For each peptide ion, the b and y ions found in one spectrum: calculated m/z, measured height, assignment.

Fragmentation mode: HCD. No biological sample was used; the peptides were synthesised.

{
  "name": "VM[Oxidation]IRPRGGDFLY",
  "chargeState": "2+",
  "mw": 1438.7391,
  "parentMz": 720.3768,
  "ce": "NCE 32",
  "mass": [182.081, 247.111, 295.165, 499.764, 516.296, 540.783, 573.298, 597.325, 629.840, 924.457],
  "i": [41, 12, 17, 100, 9, 4, 14, 29, 18, 48],
  "ann": ["y1", "b2", "y2", "b9++", "b4", "y9++", "b10++", "y10++", "b11++", "y8"]
}

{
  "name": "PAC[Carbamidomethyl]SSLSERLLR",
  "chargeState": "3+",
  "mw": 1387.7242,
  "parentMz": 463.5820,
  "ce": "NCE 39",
  "mass": [169.097, 175.119, 279.198, 288.203, 329.128, 343.719, 387.235, 401.287, 443.777, 487.293, 530.809, 557.388, 610.824, 646.343, 686.431, 773.463, 973.579, 1060.611],
  "i": [21, 53, 12, 5, 4, 1, 5, 9, 7, 11, 30, 3, 65, 100, 1, 3, 2, 2],
  "ann": ["b2", "y1", "y4++", "y2", "b3", "y5++", "y6++", "y3", "y7++", "y8++", "y9++", "y4", "y10++", "y11++", "y5", "y6", "y8", "y9"]
}

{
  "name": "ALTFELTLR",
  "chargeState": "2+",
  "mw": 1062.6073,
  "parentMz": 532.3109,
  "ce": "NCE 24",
  "mass": [175.119, 185.128, 286.176, 288.203, 389.251, 389.727, 433.245, 440.250, 496.792, 502.335, 562.287, 631.377, 675.371, 776.419, 778.446, 879.493],
  "i": [5, 49, 21, 4, 14, 5, 1, 33, 5, 24, 4, 51, 2, 1, 50, 100],
  "ann": ["y1", "b2", "b3", "y2", "y3", "y6++", "b4", "y7++", "y8++", "y4", "b5", "y5", "b6", "b7", "y6", "y7"]
}

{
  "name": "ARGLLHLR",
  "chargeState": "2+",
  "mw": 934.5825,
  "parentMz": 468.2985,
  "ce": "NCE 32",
  "mass": [175.119, 324.701, 354.729, 381.243, 425.262, 511.335, 648.394, 708.452, 761.478],
  "i": [100, 38, 15, 16, 14, 36, 51, 78, 40],
  "ann": ["y1", "b6++", "y6++", "b7++", "y3", "b5", "b6", "y6", "b7"]
}

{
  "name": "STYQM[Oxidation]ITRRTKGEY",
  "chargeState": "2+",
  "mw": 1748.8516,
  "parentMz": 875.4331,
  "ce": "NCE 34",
  "mass": [182.081, 189.087, 352.150, 368.145, 455.249, 480.209, 496.240, 505.773, 562.315, 597.288, 627.817, 753.389, 784.896, 909.490, 1010.538],
  "i": [7, 16, 11, 3, 8, 16, 22, 3, 12, 9, 5, 100, 19, 5, 4],
  "ann": ["y1", "b2", "b3", "y3", "y7++", "b4", "y4", "y8++", "y9++", "y5", "b10++", "y6", "b13++", "y7", "y8"]
}

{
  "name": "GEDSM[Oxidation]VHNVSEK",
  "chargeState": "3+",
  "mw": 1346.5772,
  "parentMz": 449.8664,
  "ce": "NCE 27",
  "mass": [147.113, 187.071, 276.155, 357.182, 363.187, 406.717, 480.234, 523.750, 576.299, 581.264, 713.358, 812.426],
  "i": [8, 26, 3, 5, 5, 4, 8, 24, 7, 100, 13, 7],
  "ann": ["y1", "b2", "y2", "y6++", "y3", "y7++", "y8++", "y9++", "y5", "y10++", "y6", "y7"]
}

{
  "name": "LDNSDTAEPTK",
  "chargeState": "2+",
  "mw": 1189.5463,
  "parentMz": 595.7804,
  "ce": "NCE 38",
  "mass": [147.113, 229.118, 248.160, 345.213, 474.256, 545.293, 646.341, 761.368, 848.400, 962.443, 1077.469],
  "i": [16, 28, 13, 100, 9, 10, 22, 19, 18, 19, 17],
  "ann": ["y1", "b2", "y2", "y3", "y4", "y5", "y6", "y7", "y8", "y9", "y10"]
}

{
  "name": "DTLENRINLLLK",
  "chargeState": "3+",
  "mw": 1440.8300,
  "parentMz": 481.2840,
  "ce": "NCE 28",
  "mass": [147.113, 187.144, 217.082, 260.197, 373.281, 435.300, 486.365, 492.322, 556.843, 600.408, 613.385, 729.353],
  "i": [15, 3, 16, 10, 3, 2, 2, 20, 65, 2, 100, 1],
  "ann": ["y1", "y3++", "b2", "y2", "y3", "y7++", "y4", "y8++", "y9++", "y5", "y10++", "b6"]
}

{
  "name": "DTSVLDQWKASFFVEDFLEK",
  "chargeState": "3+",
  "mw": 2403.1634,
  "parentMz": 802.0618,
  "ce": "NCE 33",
  "mass": [147.113, 217.082, 276.155, 304.114, 536.308, 651.335, 780.377, 879.446, 945.431, 1001.501, 1026.514, 1094.552, 1260.615, 1331.652],
  "i": [35, 100, 17, 40, 44, 20, 63, 58, 33, 44, 43, 48, 23, 48],
  "ann": ["y1", "b2", "y2", "b3", "y4", "y5", "y6", "y7", "b8", "y16++", "y8", "y18++", "y10", "y11"]
}

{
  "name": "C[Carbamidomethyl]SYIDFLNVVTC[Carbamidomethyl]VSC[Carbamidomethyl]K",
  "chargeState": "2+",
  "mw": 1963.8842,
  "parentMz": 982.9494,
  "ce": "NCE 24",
  "mass": [147.113, 248.070, 307.143, 394.175, 411.133, 493.244, 524.217, 639.244, 653.275, 754.322, 786.313, 853.391, 859.418, 899.397, 952.459, 1013.440, 1066.502, 1112.508, 1179.586, 1211.577, 1312.624, 1326.654, 1441.681, 1554.766, 1571.723, 1717.829],
  "i": [6, 21, 11, 52, 75, 14, 34, 33, 28, 74, 25, 85, 6, 24, 43, 14, 100, 26, 55, 14, 2, 38, 69, 22, 2, 5],
  "ann": ["y1", "b2", "y2", "y3", "b3", "y4", "b4", "b5", "y5", "y6", "b6", "y7", "y14++", "b7", "y8", "b8", "y9", "b9", "y10", "b10", "b11", "y11", "y12", "y13", "b13", "y14"]
}

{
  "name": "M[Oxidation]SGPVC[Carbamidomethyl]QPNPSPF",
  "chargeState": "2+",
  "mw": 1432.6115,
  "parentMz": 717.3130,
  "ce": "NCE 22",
  "mass": [235.075, 263.139, 292.096, 350.171, 447.224, 488.217, 648.248, 658.320, 776.307, 786.378, 946.409, 987.402, 1084.455, 1171.487],
  "i": [2, 100, 1, 2, 13, 9, 9, 15, 14, 8, 7, 21, 2, 57],
  "ann": ["b2", "y2", "b3", "y3", "y4", "b5", "b6", "y6", "b7", "y7", "y8", "b9", "b10", "b11"]
}

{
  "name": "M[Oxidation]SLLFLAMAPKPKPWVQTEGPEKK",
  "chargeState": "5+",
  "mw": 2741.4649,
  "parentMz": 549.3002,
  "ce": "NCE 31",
  "mass": [147.113, 235.075, 251.155, 275.208, 279.666, 348.159, 404.250, 433.563, 461.243, 501.303, 508.275, 558.325, 583.661, 601.314, 607.340, 608.311, 649.841, 651.021, 652.360, 674.700, 687.367, 712.394, 721.395, 761.417, 762.414, 788.415, 792.432, 799.112, 874.988, 910.507, 916.473, 976.027, 1011.546, 1298.674, 1298.687],
  "i": [30, 31, 14, 21, 35, 37, 7, 8, 14, 21, 10, 55, 41, 7, 30, 28, 27, 57, 14, 100, 14, 59, 13, 51, 65, 21, 14, 12, 28, 18, 11, 9, 8, 8, 8],
  "ann": ["y1", "b2", "y4++", "y2", "y5++", "b3", "y3", "y11+++", "b4", "y4", "y9++", "y5", "y15+++", "y10++", "y16+++", "b5", "y11++", "y17+++", "b17+++", "y18+++", "y6", "y19+++", "b6", "y20+++", "y13++", "y7", "b7", "y21+++", "y15++", "y16++", "y8", "y17++", "y18++", "y11", "b23++"]
}

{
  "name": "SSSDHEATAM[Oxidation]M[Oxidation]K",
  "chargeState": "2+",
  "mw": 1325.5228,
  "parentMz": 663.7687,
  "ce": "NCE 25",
  "mass": [377.130, 475.707, 514.189, 576.737, 613.268, 684.305, 714.269, 813.348, 886.354, 1033.389],
  "i": [69, 77, 100, 63, 66, 95, 96, 78, 79, 84],
  "ann": ["b4", "y8++", "b5", "y10++", "y5", "y6", "b7", "y7", "b9", "b10"]
}